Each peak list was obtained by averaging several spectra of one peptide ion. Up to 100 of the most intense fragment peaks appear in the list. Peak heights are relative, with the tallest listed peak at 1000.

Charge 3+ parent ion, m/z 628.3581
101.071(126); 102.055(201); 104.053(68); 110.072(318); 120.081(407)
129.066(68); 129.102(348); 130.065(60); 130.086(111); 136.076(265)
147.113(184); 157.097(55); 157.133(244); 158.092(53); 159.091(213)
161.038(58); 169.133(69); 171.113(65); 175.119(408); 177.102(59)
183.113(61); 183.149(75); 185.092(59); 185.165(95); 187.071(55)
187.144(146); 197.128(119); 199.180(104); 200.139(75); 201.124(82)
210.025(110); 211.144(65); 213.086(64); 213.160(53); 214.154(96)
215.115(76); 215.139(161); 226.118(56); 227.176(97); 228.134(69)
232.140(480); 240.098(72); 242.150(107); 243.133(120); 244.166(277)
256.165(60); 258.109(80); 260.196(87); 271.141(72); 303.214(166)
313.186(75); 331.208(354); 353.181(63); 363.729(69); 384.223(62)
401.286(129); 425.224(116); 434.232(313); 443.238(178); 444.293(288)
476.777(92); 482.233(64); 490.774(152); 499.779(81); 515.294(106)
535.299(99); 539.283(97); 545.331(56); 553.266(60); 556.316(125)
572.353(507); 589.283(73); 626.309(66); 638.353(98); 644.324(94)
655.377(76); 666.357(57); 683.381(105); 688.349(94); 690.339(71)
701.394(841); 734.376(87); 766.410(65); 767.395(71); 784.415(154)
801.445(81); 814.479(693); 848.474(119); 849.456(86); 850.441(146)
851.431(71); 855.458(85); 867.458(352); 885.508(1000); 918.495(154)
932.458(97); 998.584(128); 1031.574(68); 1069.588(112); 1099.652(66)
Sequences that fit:
1. QIKGEVETIALEQLVGR, probability 99%
PTMs: none; Formula: C82H143N23O27; Calculated mass: 1882.0524 Da; Matched intensity: 57%; Cleavages seen: 12 of 16; Source protein: Constitutive lysine decarboxylase (ldcC, P52095); Location: 627-643
Marked peaks:
* 885.508 = y(8)
* 701.394 = y(6)
* 814.479 = y(7)
* 572.353 = y(5)
* 232.140 = y(2)
* 175.119 = y(1)
* 331.208 = y(3)
* 867.458 = b(8)-H2O
* 129.102 = internal VG-CO
* 434.232 = b(8)-H2O++
* 444.293 = y(4)
* 102.055 = imm(E)
* 443.238 = b(8)++
* 215.139 = internal TI
* 784.415 = b(7)
* 490.774 = b(9)-H2O++
* 187.144 = internal TI-CO
* 101.071 = a(1)
* 243.133 = internal LE
* 197.128 = internal TI-H2O
* 1069.588 = b(10)
* 242.150 = b(2)
* 683.381 = y(6)-H2O
* 535.299 = b(10)++
* 638.353 = b(6)-NH3
* 539.283 = b(5)-NH3
* 214.154 = a(2)
* 185.165 = internal LV-CO
* 499.779 = b(9)++
* 258.109 = internal EQ
* 655.377 = b(6)
* 215.115 = y(2)-NH3
* 240.098 = internal EQ-H2O
* 767.395 = b(7)-NH3
* 1099.652 = y(10)
* 766.410 = b(7)-H2O
* 187.071 = internal GE
* 157.097 = internal VG
* 213.160 = internal LV
* 158.092 = y(1)-NH3

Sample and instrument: Organism(s): Escherichia coli. Fragmentation | HCD.